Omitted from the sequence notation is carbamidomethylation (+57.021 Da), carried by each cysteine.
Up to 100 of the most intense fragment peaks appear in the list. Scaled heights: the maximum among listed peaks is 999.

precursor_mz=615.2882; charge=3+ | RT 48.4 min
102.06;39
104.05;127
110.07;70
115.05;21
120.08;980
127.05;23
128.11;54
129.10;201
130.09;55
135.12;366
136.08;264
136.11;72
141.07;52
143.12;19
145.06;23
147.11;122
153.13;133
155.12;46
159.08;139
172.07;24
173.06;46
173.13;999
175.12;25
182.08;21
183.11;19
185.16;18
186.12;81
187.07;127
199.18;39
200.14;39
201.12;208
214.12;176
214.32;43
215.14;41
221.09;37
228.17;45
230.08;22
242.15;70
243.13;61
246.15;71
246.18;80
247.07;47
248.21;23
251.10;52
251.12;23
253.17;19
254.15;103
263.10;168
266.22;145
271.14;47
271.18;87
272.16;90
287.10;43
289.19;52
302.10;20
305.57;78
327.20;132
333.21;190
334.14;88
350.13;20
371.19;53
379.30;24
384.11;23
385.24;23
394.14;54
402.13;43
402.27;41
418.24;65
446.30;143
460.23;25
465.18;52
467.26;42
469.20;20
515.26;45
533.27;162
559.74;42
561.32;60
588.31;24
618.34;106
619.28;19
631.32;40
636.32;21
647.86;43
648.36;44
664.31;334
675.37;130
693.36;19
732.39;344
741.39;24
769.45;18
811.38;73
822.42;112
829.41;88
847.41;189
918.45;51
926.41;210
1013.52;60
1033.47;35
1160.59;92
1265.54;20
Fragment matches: y1 147.11 | y2 246.18 | y3 333.21 | y4 446.30 | y5 561.32 | y6 618.34 | y7 675.37 | y8 732.39 | y9 847.41 | y10 918.45 | y11 1033.47 | b2 200.14 | b3 271.18 | b4 418.24 | b5 533.27 | b6 664.31 | b7 811.38 | b8 926.41 | y1-H2O 129.10 | y1-NH3 130.09 | y2-H2O 228.17 | y4-NH3++ 215.14 | y5-H2O++ 272.16 | y9-H2O 829.41 | b2-NH3 183.11 | b3-H2O 253.17 | b3-NH3 254.15 | b5-H2O 515.26 | a6 636.32 | int. GG 115.05 | int. DG-CO 145.06 | int. DA-CO 159.08 | int. GGG 172.07 | int. DG 173.06 | int. IS-CO 173.13 | int. DA 187.07 | int. IS 201.12 | int. DGG 230.08 | int. DM 247.07 | int. FD 263.10 | int. DGGG 287.10 | int. DAD 302.10 | int. AFD 334.14 | int. FDM 394.14 | int. AFDM 465.18 | imm. M 104.05 | imm. F 120.08
Call: KAAFDMFDADGGGDISVK
Confidence: 99%
Backbone bonds with an ion: 16 of 17
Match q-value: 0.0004
Observed mass: 1842.843 Da
Cleavage: one end was not made by the enzyme
Stretches of unproven order: K1-A2

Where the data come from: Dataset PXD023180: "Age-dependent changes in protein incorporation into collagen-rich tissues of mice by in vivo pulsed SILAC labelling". The material is from Mus musculus. The sample: treatment: pulsed SILAC heavy lysine diet. The digestion used trypsin. Fragmentation was carried out by HCD.